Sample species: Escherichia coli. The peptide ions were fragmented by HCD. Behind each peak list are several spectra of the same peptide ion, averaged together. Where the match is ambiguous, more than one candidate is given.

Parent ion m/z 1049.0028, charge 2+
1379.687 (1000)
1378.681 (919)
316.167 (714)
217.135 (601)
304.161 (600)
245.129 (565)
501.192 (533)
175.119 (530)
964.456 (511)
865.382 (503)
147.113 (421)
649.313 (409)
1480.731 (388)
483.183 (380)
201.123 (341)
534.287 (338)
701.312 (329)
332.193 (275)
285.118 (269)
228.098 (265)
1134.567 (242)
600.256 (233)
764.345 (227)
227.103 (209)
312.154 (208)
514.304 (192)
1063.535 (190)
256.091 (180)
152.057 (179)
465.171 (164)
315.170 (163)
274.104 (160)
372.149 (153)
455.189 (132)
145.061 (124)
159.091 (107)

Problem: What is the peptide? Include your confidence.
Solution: SGTGSEVTPFAVVTDDTTGQK
Chance of being right: 99%

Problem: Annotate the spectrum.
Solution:
* 145.06 = b2
* 147.11 = y1
* 201.12 = internal VT
* 217.14 = internal PF-CO
* 228.10 = b3-H2O
* 245.13 = internal PF
* 256.09 = internal GSE-H2O
* 274.10 = internal GSE
* 285.12 = b4-H2O
* 315.17 = y3-NH3
* 316.17 = internal PFA
* 332.19 = y3
* 372.15 = b5-H2O
* 501.19 = b6-H2O
* 514.30 = internal PFAVV
* 534.29 = y5
* 600.26 = b7-H2O
* 649.31 = y6
* 701.31 = b8-H2O
* 764.35 = y7
* 865.38 = y8
* 964.46 = y9
* 1063.54 = y10
* 1134.57 = y11
* 1378.68 = y13
* 1379.69 = y13 M+1

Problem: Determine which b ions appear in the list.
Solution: b2.